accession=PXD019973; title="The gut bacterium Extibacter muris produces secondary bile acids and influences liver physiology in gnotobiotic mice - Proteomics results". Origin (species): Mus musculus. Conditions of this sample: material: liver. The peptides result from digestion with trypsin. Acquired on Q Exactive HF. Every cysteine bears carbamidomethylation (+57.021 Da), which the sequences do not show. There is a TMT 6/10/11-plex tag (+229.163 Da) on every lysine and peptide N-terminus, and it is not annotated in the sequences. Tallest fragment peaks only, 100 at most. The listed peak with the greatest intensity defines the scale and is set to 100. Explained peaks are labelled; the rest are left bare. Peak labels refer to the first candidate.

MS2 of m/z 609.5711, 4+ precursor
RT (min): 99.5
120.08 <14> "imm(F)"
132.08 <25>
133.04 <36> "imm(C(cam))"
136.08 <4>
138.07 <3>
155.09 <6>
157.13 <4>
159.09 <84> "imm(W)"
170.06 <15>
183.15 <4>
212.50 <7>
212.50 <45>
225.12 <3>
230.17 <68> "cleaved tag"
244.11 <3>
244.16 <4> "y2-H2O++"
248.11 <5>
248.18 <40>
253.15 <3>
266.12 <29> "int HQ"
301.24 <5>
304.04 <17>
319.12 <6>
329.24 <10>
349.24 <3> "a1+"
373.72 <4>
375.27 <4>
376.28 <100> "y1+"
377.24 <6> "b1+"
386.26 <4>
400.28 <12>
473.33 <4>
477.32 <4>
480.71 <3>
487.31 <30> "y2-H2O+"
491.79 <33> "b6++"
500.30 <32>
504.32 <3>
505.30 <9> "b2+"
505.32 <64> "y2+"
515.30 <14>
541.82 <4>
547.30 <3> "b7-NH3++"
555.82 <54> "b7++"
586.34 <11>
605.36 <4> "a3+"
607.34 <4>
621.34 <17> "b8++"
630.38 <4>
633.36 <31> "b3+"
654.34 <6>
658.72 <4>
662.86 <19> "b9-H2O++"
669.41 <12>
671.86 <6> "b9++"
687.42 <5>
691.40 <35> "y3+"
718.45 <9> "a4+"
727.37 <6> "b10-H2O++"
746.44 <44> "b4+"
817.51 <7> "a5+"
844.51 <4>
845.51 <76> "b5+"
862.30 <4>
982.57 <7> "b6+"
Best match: FQQLVHQMTELCWEK
Posterior probability: 99%
Monoisotopic mass: 2434.2543 Da
Mass error: +0.4 ppm
Explained intensity: 70%
Protein: Mitochondrial import inner membrane translocase subunit Tim8 A (Timm8a1, Q9WVA2)
Protein positions: 32-46
Protein's organism: Mus musculus
Observed mass: 2434.255 Da